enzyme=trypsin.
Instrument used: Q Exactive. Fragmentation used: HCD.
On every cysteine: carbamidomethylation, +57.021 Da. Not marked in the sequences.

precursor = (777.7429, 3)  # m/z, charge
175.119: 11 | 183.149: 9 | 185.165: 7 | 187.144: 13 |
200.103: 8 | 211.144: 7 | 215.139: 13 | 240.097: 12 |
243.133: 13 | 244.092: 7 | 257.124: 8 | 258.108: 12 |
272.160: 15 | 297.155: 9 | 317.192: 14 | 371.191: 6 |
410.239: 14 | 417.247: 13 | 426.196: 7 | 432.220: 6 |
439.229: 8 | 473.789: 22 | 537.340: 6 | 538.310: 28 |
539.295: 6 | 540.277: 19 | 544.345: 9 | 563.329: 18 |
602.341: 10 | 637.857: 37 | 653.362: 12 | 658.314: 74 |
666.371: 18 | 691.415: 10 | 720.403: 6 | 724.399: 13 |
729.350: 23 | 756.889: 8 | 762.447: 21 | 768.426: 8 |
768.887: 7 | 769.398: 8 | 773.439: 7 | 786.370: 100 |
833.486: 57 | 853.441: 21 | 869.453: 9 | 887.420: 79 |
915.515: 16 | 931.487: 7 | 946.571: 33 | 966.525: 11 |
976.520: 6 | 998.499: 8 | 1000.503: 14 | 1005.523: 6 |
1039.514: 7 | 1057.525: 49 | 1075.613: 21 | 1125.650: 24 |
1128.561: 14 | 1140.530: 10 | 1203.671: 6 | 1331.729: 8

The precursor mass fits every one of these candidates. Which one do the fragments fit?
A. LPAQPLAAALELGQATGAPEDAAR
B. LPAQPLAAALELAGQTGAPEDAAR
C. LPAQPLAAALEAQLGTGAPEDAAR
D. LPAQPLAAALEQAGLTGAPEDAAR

D
b and y ions matched in the spectrum: 14 for A, 14 for B, 15 for C and 19 for D.

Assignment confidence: 85%
Matched peaks: 175.12 -> y_1, 317.19 -> y_3, 432.22 -> y_4, 658.31 -> y_6, 729.35 -> y_7, 786.37 -> y_8, 887.42 -> y_9, 1000.50 -> y_10, 1057.53 -> y_11, 1128.56 -> y_12, 211.14 -> b_2, 410.24 -> b_4, 691.42 -> b_7, 762.45 -> b_8, 833.49 -> b_9, 946.57 -> b_10, 1075.61 -> b_11, 1203.67 -> b_12, 1331.73 -> b_14, 1039.51 -> y_11-H2O, 183.15 -> a_2, 187.14 -> LT-CO internal, 200.10 -> AQ internal, 215.14 -> LT internal, 240.10 -> EQ-H2O internal, 243.13 -> LE internal, 257.12 -> QAG internal, 258.11 -> EQ internal, 272.16 -> GLT internal, 297.16 -> PAQ internal, 371.19 -> LEQ internal, 537.34 -> PLAAAL internal